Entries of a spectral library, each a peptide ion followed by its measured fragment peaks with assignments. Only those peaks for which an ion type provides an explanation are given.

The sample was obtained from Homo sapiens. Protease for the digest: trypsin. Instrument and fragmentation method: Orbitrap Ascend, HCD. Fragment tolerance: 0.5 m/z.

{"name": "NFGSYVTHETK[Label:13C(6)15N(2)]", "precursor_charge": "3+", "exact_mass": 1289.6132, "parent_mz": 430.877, "peaks": [[136.07, 999, "imm Y"], [155.09, 208, "y1"], [234.06, 527, "a2"], [245.12, 115, "b2-NH3"], [256.14, 261, "y2"], [262.14, 145, "b2"], [312.18, 155, "y5^2"], [378.20, 112, "a4"], [385.21, 156, "y3"], [443.24, 161, "y7^2"], [486.86, 174, "y8^2"], [515.23, 155, "y9^2"], [522.30, 373, "y4"], [623.36, 851, "y5"], [624.29, 94, "y5 13C"], [722.42, 499, "y6"], [885.50, 138, "y7"]]}
Estimated probability: 99%

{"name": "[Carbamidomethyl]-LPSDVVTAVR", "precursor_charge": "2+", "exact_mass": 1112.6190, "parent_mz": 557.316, "peaks": [[143.08, 625, "a1"], [175.10, 102, "y1"], [240.18, 45, "a2"], [345.17, 47, "y3"], [355.17, 51, "b3"], [446.25, 127, "y4"], [470.32, 42, "b4"], [472.23, 169, "y9^2"], [545.34, 249, "y5"], [569.26, 37, "b5"], [644.44, 190, "y6"], [759.47, 169, "y7"], [828.56, 41, "y8-H2O"], [829.51, 44, "y8-NH3"], [846.55, 388, "y8"], [943.63, 999, "y9"]]}
Estimated probability: 85%

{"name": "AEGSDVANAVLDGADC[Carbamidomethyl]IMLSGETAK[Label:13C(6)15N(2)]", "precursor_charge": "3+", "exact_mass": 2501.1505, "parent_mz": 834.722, "peaks": [[155.14, 139, "y1"], [201.05, 110, "b2"], [226.18, 93, "y2"], [327.15, 194, "y3 or b4-H2O"], [442.15, 95, "b5-H2O"], [456.26, 120, "y4"], [513.26, 446, "y5"], [541.26, 159, "b6-H2O"], [559.22, 128, "b6"], [582.31, 212, "y6-H2O"], [600.33, 793, "y6"], [612.31, 97, "b7-H2O"], [630.24, 122, "b7"], [713.42, 645, "y7"], [714.47, 104, "y7 13C"], [744.39, 102, "b8"], [797.34, 106, "b9-H2O"], [798.32, 169, "b9-NH3"], [815.37, 368, "b9"], [844.47, 999, "y8"], [845.52, 102, "y8 13C"], [896.52, 226, "b10-H2O"], [897.48, 160, "b10-H2O 13C"], [914.44, 291, "b10"], [939.55, 216, "y9-H2O"], [957.56, 277, "y9"], [1010.55, 125, "b11-NH3"], [1027.56, 97, "b11"], [1117.59, 171, "y10"], [1232.60, 249, "y11"], [1385.62, 96, "b15"], [1475.61, 168, "y14"]]}
Estimated probability: 99%